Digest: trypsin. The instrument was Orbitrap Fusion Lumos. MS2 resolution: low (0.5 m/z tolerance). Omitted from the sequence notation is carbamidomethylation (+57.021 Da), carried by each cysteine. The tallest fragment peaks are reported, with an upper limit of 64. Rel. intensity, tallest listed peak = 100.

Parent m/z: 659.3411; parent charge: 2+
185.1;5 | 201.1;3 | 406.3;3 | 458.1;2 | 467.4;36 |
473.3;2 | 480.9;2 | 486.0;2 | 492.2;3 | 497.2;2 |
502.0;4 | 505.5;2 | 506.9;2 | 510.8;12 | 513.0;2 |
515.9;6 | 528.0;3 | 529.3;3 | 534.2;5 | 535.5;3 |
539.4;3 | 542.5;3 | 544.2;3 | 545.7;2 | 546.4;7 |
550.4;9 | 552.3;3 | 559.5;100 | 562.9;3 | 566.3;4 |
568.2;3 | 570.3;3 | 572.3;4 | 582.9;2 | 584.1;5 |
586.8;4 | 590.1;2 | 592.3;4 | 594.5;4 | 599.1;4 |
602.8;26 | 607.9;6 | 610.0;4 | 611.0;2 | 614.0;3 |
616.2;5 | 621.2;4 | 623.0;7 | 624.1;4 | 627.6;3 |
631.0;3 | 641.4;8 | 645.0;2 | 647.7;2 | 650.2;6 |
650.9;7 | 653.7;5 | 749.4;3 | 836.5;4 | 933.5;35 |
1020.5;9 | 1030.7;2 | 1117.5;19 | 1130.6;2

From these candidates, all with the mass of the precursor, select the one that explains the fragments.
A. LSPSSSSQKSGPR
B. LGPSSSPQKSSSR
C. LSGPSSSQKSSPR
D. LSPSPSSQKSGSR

D

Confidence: firm, 99%
Assigned peaks: 406.3 [y4] | 534.2 [y5] | 749.4 [y7] | 836.5 [y8] | 933.5 [y9] | 467.4 [y9^2] | 1020.5 [y10] | 510.8 [y10^2] | 1117.5 [y11] | 559.5 [y11^2] | 602.8 [y12^2] | 201.1 [b2] | 550.4 [y11-H2O^2]